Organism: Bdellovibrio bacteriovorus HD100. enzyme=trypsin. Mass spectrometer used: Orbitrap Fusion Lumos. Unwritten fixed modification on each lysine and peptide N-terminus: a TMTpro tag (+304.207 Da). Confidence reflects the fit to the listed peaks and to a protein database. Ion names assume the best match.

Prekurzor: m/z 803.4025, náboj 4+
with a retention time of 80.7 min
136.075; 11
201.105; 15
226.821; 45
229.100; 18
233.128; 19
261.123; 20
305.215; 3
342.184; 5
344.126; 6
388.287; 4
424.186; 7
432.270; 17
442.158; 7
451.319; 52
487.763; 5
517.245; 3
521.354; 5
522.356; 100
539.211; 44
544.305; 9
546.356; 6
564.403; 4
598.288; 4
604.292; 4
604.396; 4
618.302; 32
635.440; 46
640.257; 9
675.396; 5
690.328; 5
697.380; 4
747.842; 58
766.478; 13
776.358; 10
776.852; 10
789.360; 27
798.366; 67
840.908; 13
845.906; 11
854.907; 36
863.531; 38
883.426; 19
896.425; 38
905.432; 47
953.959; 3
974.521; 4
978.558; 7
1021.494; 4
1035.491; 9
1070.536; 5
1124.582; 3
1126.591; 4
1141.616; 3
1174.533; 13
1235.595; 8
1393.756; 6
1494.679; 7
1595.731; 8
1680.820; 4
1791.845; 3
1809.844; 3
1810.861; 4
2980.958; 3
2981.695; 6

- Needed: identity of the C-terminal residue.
  Lysine, i.e. K.

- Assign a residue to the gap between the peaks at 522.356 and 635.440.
  Observed difference: 113.084. Matching residue: leucine or isoleucine (L/I). Residue mass: 113.084.

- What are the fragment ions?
  451.319	y1 +K
522.356	y2 +A
635.440	y3 +I
766.478	y4 +M
863.531	y5 +P
432.270	y5^2
978.558	y6 +D
1141.616	y7 +Y
1235.595	b7
618.302	b7^2
690.328	b9^2 +SG
1494.679	b10 +D
747.842	b10^2
1595.731	b11 +T
798.366	b11^2
854.907	b12^2 +I
1809.844	b13 +T
905.432	b13^2
953.959	b14^2 +P
1035.491	b15^2 +Y
1174.533	b17^2 +YD
789.360	b11-H2O^2
845.906	b12-H2O^2
1791.845	b13-H2O
896.425	b13-H2O^2
201.105	PM-CO internal
229.100	PM internal
233.128	PY-CO internal
261.123	PY internal
342.184	PMI internal
344.126	DPM internal
424.186	PYY internal
442.158	YYD internal
539.211	PYYD internal
136.075	imm Y
305.215	whole tag
1810.861	b13+i

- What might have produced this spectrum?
  RYEYGFDSGDTITPYYDPMIAK - 0.99

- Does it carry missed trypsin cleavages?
  Yes, 1: after R1.

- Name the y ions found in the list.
  y1, y2, y3, y4, y5, y6 and y7.

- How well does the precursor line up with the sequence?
  We calculate m/z 803.4042, so the error is -2.1 ppm.